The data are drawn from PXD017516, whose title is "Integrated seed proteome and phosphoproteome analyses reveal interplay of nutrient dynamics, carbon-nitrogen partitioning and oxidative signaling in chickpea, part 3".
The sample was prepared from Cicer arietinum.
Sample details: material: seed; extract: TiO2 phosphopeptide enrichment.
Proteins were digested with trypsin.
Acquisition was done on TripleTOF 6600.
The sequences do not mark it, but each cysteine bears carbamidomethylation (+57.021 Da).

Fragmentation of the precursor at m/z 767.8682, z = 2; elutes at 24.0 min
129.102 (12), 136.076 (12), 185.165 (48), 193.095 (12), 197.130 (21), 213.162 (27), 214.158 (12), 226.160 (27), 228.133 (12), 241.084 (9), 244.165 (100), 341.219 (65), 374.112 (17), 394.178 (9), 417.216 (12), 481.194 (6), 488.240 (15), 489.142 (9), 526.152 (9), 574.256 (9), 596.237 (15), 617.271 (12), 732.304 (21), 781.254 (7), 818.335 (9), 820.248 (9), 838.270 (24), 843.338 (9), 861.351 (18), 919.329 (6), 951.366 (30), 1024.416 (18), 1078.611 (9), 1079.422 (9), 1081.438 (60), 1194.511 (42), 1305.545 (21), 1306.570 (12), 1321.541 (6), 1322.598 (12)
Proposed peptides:
- IVQIGYEDEEDPK (0.99)
Molecular formula: C67H103N15O26 | Monoisotopic mass: 1533.7199 Da | Precursor error: +1.3 ppm | Matched intensity: 64% | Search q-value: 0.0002 | Protein match: Protein HGH1 homolog (LOC101511829, A0A1S2YWU3) | Location: 297-309 | Organism: Cicer arietinum | Order not fixed by the main ion series: I1-V2, E10-D11, P12-K13
Fragment assignments: {"129.102": "y1-H2O", "136.076": "Y immonium", "185.165": "a2", "213.162": "b2", "228.133": "internal VQ", "244.165": "y2", "341.219": "b3", "488.240": "y4", "617.271": "y5", "732.304": "y6", "843.338": "y7-H2O", "861.351": "y7", "1024.416": "y8", "1081.438": "y9", "1194.511": "y10", "1305.545": "y11-NH3", "1322.598": "y11"}